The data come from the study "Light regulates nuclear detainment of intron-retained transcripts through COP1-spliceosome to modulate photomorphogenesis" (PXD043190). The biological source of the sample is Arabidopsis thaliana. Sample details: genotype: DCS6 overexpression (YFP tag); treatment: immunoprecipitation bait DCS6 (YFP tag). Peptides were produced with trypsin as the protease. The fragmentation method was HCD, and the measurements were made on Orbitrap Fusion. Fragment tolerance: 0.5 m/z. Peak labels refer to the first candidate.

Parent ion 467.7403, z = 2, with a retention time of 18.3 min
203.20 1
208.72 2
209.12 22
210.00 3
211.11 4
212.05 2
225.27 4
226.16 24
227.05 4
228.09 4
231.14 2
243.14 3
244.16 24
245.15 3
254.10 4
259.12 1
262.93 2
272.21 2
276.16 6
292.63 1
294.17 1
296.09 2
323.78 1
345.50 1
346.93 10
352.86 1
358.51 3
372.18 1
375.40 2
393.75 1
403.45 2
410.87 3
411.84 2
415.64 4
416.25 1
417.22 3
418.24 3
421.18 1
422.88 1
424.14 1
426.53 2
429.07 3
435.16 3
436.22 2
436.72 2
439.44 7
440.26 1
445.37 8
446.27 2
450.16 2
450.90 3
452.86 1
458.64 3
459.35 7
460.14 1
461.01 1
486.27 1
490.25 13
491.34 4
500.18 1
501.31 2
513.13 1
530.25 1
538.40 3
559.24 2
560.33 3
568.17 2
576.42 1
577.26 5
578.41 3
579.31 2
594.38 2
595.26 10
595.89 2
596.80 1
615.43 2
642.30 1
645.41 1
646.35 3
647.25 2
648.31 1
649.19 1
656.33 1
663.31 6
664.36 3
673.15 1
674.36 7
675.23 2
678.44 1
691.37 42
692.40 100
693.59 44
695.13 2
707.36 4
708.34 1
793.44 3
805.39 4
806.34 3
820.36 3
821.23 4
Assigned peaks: 691.37 b6; 226.16 y2-H2O; 244.16 y2; 490.25 b4; 674.36 b6-NH3; 663.31 a6; 577.26 b5; 211.11 b2-NH3; 491.34 b4 M+1; 707.36 y6; 559.24 b5-H2O; 675.23 b6-NH3 M+1; 708.34 y6 M+1
Suggested sequence: ARFDSNPK - high, 99%
PTMs: none | Elemental formula: C40H63N13O13 | Theoretical neutral mass: 933.4668 Da | Error: -0.8 ppm | Explained intensity: 27% | Bond coverage: 4 of 7